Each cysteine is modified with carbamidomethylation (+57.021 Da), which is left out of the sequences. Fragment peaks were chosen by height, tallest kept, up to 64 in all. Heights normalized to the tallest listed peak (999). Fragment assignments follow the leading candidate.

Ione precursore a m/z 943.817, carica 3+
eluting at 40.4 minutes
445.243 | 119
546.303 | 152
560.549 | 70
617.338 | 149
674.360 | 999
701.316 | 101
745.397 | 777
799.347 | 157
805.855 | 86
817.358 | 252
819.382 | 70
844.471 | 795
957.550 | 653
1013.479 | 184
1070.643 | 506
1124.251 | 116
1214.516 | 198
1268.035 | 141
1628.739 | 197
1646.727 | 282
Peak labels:
y6 546.303
y7 617.338
y8 674.360
y9 745.397
y10 844.471
y11 957.550
y12 1070.643
b8 817.358
b10 1013.479
b17 1646.727
b8-H2O 799.347
Sequence: LTN[+0.9840]GATEEPVAEMGTSGIILVAGATGGVGR
Conf.: 80%

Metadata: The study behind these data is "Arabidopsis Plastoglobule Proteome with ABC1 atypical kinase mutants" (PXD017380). The sample material stems from Arabidopsis thaliana. Sample details: strain: Col-0; time: 2.5 weeks growth; medium: soil, 16 hour photoperiod. enzyme=trypsin. Spectrometer: Q Exactive.